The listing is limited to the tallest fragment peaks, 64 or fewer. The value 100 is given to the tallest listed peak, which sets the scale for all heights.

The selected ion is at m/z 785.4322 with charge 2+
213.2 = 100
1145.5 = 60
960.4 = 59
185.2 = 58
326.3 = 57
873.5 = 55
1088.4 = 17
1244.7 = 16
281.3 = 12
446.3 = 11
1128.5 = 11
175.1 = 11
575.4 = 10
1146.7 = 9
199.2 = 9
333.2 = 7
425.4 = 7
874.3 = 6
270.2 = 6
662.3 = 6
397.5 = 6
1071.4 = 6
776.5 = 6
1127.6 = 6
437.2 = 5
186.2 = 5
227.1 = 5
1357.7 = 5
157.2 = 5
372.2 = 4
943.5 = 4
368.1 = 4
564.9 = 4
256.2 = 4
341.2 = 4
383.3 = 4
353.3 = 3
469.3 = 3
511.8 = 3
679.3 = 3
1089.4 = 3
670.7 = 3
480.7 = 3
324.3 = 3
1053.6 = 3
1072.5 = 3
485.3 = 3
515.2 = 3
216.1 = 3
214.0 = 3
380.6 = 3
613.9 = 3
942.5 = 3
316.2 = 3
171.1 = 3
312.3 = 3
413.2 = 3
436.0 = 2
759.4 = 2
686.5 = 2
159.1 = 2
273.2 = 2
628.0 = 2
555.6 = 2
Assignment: VLLVGQSPNSELSAR
Confidence in the match: near certain, 99%
Modifications: none
Theoretical neutral mass: 1568.8522 Da
Mass error: -1.5 ppm
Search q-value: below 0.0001
Order taken from the database: V1-L2, P8-N9, S13-A14
Explained peaks: 175.1 (y1), 333.2 (y3), 446.3 (y4), 575.4 (y5), 662.3 (y6), 873.5 (y8), 437.2 (y8^2), 960.4 (y9), 1088.4 (y10), 1145.5 (y11), 1244.7 (y12), 1357.7 (y13), 213.2 (b2), 326.3 (b3), 425.4 (b4), 157.2 (y1-18), 316.2 (y3-17), 759.4 (y7-17), 942.5 (y9-18), 943.5 (y9-17), 1071.4 (y10-17), 1127.6 (y11-18), 1128.5 (y11-17), 185.2 (a2), 397.5 (a4), 874.3 (y8 13C), 1072.5 (y10-17 13C), 1089.4 (y10 13C), 1146.7 (y11 13C)

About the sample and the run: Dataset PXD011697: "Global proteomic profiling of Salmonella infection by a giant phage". Conditions of this sample: organism: Salmonella enterica serovar Typhimurium; material: cells; medium: M9CA medium with glucose. Proteins were cut into peptides with trypsin. Acquisition was done on Orbitrap Fusion Lumos. MS2 resolution: low (0.5 m/z tolerance).